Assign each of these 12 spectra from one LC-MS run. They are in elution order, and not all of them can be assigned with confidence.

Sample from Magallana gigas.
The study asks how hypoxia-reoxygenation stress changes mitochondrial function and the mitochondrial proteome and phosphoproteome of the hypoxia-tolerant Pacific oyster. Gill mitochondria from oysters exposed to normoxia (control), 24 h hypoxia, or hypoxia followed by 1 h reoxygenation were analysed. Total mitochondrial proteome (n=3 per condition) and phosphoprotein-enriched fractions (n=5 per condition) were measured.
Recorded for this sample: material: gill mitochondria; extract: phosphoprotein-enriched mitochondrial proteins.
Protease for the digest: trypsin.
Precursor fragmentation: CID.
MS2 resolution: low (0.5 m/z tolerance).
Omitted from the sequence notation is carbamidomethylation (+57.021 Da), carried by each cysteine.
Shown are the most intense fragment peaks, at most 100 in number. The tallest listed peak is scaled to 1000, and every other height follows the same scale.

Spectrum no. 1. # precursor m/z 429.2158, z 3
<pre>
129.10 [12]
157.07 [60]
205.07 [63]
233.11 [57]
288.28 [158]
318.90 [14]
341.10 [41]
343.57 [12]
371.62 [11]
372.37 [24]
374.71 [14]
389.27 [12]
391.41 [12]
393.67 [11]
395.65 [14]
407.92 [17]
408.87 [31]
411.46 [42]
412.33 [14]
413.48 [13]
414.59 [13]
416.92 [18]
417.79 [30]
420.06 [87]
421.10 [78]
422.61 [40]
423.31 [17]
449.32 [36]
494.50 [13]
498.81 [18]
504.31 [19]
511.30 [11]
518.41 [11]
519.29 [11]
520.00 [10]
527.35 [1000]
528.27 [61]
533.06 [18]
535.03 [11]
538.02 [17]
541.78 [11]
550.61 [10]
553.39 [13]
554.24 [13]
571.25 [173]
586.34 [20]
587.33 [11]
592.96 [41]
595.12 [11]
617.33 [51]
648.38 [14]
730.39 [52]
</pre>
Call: TMGVSDAQALHR - 70%
Peak identities: 527.35: y10 2+, 205.07: a2, 233.11: b2, 592.96: y11 2+, 449.32: y8 2+

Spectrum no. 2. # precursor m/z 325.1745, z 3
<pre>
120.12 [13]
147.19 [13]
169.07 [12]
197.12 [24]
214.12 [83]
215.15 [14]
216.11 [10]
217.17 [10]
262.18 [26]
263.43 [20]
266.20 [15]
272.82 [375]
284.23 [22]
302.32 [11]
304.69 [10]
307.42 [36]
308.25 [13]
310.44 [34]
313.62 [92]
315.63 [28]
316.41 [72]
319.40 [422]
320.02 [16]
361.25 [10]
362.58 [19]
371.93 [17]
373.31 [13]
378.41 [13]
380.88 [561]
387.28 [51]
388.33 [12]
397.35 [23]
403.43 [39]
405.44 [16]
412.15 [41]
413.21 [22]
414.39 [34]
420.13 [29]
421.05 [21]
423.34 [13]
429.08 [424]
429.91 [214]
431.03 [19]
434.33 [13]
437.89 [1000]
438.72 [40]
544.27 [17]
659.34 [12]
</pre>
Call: VSNFPPNAK - 30%
Peak identities: 437.89: y8 2+, 429.08: y4, 319.40: precursor-H2O 3+, 272.82: b5 2+ or a3, 414.39: b8 2+, 284.23: b3-NH3

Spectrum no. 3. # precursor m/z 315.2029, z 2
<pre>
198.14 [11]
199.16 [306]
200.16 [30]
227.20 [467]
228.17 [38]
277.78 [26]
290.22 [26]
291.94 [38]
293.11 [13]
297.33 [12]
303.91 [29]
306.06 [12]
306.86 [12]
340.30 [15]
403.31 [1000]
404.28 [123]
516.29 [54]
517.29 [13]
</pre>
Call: LIAGGAK - 50%
Peak identities: 403.31: y5, 227.20: b2, 199.16: a2, 404.28: y5 iso1, 516.29: y6, 517.29: y6 iso1

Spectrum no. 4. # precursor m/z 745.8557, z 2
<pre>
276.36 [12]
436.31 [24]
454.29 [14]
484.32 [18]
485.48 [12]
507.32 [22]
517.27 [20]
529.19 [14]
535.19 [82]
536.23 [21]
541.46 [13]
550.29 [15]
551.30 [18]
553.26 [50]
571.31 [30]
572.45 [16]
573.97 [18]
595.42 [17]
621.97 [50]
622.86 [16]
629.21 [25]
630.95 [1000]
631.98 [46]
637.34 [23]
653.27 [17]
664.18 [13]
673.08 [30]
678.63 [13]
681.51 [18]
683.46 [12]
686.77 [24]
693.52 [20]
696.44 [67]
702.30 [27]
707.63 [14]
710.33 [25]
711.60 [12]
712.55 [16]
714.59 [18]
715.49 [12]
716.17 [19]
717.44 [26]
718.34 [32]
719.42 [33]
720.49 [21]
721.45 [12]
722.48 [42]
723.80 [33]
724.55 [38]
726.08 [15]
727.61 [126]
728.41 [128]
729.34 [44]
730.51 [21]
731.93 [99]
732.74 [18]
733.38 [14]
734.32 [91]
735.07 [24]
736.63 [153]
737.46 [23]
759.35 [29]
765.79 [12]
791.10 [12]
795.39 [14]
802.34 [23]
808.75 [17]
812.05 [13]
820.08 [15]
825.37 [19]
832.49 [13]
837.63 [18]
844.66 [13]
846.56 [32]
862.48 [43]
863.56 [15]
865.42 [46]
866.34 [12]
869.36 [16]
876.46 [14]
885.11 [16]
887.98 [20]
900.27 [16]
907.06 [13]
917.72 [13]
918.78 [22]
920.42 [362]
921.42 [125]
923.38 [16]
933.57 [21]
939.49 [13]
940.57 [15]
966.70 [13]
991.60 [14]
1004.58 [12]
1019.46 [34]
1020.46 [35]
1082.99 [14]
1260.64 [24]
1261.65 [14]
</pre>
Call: ETPGSVPVEEMTSK - 55%
Peak identities: 630.95: y12 2+, 920.42: y8, 736.63: precursor-H2O 2+, 921.42: y8 iso1, 553.26: b6-H2O, 1019.46: y9, 571.31: b6, 1260.64: y12, 1261.65: y12 iso1

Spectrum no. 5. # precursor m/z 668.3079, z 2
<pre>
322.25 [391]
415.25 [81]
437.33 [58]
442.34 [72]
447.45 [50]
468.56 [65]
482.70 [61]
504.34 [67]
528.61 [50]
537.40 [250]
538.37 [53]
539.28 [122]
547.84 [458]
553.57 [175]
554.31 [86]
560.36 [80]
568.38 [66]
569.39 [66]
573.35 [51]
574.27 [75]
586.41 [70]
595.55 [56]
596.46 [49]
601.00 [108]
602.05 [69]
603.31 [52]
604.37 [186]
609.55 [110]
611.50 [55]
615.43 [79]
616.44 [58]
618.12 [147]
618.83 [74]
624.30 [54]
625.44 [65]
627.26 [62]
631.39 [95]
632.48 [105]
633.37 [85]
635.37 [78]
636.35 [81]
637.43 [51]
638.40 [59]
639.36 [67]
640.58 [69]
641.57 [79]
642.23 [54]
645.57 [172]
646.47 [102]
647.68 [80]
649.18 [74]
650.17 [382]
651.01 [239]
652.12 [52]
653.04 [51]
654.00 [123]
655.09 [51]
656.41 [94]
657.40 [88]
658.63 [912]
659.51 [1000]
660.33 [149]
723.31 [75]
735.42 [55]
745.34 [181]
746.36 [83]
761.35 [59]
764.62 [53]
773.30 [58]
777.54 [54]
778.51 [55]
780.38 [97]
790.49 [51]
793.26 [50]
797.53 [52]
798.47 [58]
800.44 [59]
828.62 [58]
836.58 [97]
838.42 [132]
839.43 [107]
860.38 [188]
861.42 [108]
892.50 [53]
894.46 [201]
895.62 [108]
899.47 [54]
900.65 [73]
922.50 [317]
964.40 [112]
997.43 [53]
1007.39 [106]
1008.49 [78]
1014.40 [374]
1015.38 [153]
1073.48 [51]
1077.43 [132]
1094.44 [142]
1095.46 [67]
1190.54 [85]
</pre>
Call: AGISFDNGHDFR - 99%
Peak identities: 659.51: precursor-H2O 2+, 547.84: y9 2+, 322.25: y2, 1014.40: b10, 860.38: y7, 604.37: y10 2+, 745.34: y6, 1015.38: b10 iso1, 1094.44: y9, 1077.43: y9-NH3, 861.42: y7 iso1, 1007.39: y8, 631.39: y5, 1190.54: y10-NH3, 746.36: y6 iso1, 1008.49: y8 iso1, 574.27: y4, 1095.46: y9 iso1, 437.33: y3, 899.47: b9, 997.43: b10-NH3, 573.35: b6-H2O

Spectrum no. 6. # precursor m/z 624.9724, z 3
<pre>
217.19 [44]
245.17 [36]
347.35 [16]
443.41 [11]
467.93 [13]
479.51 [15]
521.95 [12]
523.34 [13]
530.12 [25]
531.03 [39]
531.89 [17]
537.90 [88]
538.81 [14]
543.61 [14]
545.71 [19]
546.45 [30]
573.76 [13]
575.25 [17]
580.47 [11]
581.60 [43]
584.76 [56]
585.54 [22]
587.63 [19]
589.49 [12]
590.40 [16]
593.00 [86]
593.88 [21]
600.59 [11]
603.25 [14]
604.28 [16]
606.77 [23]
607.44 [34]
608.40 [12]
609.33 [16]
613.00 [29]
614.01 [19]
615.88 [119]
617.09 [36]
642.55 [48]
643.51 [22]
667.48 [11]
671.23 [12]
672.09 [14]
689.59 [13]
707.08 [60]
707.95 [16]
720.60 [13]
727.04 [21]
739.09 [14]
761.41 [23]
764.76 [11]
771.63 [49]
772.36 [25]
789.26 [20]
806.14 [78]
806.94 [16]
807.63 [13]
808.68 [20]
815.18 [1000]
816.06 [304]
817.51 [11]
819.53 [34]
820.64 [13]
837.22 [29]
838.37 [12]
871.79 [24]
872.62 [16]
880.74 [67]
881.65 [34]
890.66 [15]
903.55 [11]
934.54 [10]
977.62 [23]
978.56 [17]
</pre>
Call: not identified

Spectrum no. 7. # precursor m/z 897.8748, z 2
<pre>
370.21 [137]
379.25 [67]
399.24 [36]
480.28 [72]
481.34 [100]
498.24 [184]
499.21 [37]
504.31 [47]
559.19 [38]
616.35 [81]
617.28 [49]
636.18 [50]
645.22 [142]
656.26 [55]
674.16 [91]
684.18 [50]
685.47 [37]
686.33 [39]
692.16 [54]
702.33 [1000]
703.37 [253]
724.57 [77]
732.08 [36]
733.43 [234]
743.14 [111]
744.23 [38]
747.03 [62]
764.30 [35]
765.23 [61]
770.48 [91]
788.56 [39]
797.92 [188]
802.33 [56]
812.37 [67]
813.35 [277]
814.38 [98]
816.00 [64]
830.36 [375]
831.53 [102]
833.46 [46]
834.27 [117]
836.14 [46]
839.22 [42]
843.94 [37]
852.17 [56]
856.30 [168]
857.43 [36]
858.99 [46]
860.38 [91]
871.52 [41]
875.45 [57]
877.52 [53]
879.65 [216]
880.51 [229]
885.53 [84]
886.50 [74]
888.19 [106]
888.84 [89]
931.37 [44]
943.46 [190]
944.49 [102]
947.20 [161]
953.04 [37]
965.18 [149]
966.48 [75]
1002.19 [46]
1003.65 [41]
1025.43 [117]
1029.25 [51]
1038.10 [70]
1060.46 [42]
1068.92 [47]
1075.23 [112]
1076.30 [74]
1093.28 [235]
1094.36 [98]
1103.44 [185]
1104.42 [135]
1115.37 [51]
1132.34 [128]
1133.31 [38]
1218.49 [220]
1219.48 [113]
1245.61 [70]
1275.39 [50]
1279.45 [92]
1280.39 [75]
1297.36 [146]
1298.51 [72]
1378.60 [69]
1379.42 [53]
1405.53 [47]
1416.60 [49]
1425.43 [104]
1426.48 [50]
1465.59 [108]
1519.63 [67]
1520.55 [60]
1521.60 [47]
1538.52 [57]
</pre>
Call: none found

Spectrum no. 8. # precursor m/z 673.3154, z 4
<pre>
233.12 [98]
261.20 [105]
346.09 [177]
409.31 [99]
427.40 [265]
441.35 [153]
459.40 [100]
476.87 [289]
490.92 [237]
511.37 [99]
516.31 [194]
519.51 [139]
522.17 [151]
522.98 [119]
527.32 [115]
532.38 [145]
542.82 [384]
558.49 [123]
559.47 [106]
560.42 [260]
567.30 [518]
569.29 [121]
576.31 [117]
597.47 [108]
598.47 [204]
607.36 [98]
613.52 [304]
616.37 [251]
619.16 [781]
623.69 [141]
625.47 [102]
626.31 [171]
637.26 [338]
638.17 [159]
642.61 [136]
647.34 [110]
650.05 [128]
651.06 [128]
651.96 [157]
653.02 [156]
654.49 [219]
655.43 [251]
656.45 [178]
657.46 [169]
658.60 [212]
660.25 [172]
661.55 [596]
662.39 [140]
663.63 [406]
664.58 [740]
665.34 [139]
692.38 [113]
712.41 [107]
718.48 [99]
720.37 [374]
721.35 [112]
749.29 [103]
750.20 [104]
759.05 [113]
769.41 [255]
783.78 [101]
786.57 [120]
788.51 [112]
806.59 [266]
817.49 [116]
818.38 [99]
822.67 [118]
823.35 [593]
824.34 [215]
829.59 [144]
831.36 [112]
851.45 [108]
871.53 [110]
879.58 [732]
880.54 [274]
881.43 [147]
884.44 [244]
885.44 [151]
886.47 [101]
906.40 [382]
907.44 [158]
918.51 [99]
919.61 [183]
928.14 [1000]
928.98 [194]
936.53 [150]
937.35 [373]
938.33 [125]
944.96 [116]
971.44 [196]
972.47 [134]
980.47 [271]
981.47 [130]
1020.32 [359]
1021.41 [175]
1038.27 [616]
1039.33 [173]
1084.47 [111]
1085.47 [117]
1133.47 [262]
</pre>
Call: unidentified

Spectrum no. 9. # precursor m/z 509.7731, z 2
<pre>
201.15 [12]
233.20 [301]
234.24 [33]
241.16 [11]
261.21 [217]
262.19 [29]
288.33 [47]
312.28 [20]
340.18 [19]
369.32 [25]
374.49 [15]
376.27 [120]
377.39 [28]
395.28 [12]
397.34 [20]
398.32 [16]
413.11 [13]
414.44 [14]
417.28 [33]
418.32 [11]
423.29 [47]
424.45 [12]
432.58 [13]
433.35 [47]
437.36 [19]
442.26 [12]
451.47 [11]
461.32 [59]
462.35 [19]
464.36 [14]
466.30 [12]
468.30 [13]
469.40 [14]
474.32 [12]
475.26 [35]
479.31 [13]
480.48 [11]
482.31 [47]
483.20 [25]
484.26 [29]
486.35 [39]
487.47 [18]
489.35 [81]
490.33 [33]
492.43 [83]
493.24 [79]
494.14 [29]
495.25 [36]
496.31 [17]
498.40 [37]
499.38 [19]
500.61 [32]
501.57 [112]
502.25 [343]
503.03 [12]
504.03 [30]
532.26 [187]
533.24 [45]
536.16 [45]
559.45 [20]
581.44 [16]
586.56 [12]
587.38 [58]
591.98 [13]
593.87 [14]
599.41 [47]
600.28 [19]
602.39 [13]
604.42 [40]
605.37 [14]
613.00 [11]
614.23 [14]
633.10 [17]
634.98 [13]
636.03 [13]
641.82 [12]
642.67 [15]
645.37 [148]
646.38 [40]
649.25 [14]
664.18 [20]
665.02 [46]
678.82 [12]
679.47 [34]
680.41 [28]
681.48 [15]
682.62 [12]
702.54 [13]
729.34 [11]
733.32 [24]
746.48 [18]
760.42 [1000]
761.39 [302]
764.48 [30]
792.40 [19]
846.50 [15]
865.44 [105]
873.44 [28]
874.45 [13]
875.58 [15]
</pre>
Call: no reliable match

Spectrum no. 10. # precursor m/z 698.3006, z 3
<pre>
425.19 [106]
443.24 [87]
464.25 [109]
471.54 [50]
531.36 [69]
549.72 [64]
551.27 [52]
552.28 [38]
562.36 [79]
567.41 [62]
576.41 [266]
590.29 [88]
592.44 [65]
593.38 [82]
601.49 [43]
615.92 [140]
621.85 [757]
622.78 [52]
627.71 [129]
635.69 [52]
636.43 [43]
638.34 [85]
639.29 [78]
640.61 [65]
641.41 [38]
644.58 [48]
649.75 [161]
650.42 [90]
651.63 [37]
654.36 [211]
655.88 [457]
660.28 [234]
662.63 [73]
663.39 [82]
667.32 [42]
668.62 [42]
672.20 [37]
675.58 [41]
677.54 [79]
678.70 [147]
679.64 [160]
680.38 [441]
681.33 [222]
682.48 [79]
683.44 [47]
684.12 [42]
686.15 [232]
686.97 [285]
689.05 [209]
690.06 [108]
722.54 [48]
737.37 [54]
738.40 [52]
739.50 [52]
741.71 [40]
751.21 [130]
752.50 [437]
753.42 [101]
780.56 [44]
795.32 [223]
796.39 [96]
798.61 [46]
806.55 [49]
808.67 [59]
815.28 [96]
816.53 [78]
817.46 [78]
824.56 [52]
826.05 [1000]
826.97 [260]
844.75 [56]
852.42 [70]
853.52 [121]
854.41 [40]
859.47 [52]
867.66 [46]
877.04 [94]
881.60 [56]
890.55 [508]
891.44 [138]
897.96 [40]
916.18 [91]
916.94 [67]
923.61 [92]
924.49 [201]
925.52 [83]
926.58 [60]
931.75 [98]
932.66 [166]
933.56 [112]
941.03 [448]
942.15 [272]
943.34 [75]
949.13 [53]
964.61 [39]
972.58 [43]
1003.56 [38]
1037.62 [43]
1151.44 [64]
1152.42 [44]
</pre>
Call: not identified

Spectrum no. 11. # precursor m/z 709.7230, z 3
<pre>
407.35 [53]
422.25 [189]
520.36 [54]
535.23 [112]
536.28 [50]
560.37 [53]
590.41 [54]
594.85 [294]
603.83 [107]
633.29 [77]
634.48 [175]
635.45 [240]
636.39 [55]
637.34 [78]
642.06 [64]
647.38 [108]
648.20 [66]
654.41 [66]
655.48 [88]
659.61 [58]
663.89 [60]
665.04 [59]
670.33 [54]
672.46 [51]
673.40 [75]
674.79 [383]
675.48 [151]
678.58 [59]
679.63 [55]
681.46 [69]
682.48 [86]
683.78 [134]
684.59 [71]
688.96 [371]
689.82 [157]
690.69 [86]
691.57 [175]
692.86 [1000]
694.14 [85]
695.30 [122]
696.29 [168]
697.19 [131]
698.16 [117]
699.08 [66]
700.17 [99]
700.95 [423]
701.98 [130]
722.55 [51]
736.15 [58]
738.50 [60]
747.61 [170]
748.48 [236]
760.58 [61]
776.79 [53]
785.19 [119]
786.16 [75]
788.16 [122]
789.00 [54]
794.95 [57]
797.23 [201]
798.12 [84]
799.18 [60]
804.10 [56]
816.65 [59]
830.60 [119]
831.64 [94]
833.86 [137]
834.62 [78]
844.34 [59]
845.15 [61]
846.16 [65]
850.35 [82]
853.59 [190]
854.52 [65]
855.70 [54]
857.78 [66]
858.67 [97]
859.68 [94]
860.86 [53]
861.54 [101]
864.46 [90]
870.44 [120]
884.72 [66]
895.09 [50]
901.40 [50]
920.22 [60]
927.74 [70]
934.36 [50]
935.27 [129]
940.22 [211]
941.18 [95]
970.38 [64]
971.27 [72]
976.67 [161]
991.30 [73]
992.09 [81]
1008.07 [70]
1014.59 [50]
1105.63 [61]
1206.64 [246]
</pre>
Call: SVDCHVVLLEDLLVLFQK - 75%
Peak identities: 797.23: b14 2+ or b7, 853.59: b15 2+, 422.25: y3, 634.48: y5 or b11 2+, 747.61: y6 or b13 2+, 833.86: y14 2+, 788.16: b14-H2O 2+, 535.23: y4, 536.28: y4 iso1

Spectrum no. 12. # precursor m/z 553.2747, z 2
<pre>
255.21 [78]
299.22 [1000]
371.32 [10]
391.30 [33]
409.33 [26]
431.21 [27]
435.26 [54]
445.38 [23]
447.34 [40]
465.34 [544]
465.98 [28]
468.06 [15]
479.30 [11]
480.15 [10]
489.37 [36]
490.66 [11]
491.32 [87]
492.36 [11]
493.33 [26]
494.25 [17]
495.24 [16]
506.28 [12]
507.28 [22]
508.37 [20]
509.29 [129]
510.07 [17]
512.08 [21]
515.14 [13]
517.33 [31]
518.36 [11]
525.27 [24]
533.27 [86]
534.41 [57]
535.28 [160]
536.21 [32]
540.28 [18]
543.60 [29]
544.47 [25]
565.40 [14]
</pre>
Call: none found